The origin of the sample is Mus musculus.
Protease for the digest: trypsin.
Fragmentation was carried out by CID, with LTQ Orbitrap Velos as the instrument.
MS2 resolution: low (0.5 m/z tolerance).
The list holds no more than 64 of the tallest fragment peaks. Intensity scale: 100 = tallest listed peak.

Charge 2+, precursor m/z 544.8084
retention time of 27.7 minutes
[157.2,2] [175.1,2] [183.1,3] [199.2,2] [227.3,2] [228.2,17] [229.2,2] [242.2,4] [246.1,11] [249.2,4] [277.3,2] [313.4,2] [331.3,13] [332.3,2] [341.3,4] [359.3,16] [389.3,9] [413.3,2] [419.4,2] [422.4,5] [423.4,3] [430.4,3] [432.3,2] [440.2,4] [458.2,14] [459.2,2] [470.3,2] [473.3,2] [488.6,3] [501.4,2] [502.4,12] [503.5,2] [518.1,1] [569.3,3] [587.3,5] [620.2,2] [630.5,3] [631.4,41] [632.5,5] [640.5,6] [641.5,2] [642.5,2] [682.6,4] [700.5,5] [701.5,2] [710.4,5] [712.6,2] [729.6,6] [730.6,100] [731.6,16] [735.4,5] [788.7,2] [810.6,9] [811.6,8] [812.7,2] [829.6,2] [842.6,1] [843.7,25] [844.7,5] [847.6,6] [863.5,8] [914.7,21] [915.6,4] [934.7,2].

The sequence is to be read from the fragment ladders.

The precursor has m/z 544.8084 and charge 2+, which gives a neutral mass of 1087.602 Da.

y series, reading in from the C-terminus, initial value water plus a proton (19.018):
y(n) 242.2: +223.2 = an unresolved gap
y(n) 389.3: +147.1 = F
y(n) 502.4: +113.1 = L/I
y(n) 631.4: +129.0 = E
y(n) 730.6: +99.2 = V
y(n) 843.7: +113.1 = L/I
y(n) 914.7: +71.0 = A
MH+ minus the last y ion: 173.9 = tentatively S + S

b series, read from the N-terminus, beginning at a proton (1.007):
b2 175.1: +174.1 = tentatively S + S
b3 246.1: +71.0 = A
b4 359.3: +113.2 = L/I
b6 587.3: +228.0 = possibly D + L/I, or E + V, or M + P, or N + N
b7 700.5: +113.2 = L/I
b8 847.6: +147.1 = F
Step from the final b ion to the whole peptide (MH+ - H2O): 223.0 = an unresolved gap

From these steps alone: <gap 174.1>ALVELF<gap 223.2>. Each L may be isoleucine.

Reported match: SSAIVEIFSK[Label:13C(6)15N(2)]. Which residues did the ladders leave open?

SS accounts for the 174.1 gap (calc. 174.064).
SK[Label:13C(6)15N(2)] accounts for the 223.2 gap (calc. 223.141).
Calculated mass 1087.600 Da; observed 1087.602 Da.

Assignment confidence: confident
Fragment matches:
157.2 b2-H2O
175.1 b2
228.2 b3-H2O
242.2 y2
246.1 b3
331.3 a4
341.3 b4-H2O
359.3 b4
389.3 y3
422.4 y7 2+
430.4 a5
440.2 b5-H2O
458.2 b5 or y8 2+
502.4 y4
503.5 y4 13C
569.3 b6-H2O
587.3 b6
631.4 y5
632.5 y5 13C
682.6 b7-H2O
700.5 b7
701.5 b7 13C
712.6 y6-H2O
730.6 y6
731.6 y6 13C
843.7 y7
844.7 y7 13C
847.6 b8
914.7 y8
915.6 y8 13C